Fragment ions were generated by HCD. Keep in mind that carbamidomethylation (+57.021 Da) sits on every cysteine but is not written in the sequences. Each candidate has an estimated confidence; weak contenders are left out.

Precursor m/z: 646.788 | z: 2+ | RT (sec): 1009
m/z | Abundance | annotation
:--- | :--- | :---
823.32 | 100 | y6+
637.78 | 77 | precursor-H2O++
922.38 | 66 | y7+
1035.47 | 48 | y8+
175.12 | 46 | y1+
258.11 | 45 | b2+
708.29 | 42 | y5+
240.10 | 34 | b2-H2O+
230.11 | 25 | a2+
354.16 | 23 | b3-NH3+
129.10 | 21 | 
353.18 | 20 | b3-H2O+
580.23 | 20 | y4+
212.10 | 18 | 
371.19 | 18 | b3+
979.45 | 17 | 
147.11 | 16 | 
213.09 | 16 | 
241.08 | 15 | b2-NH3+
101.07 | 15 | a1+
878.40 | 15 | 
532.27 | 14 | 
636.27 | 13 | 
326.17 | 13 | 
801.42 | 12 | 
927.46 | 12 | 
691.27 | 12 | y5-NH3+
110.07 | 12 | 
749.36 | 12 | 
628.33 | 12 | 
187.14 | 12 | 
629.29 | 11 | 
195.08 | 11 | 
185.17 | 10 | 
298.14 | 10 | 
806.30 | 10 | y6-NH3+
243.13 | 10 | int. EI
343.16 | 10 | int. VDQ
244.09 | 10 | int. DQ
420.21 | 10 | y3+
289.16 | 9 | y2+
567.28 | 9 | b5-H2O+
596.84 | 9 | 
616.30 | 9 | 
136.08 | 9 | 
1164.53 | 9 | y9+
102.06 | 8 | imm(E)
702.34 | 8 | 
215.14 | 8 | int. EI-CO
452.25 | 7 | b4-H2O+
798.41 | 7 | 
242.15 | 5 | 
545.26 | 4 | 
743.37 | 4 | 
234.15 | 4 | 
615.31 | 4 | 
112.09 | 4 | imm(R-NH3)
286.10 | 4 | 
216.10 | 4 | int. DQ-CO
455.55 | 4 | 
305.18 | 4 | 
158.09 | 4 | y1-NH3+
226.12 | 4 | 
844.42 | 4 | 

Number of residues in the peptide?
Number of residues: 10.

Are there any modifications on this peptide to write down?
Negative.

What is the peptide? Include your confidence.
QEIVDQCMNR
Estimated confidence: secure

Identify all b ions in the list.
b2 and b3.

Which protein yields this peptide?
Serine palmitoyltransferase 1 (SPTLC1, O15269), residues 413 to 422.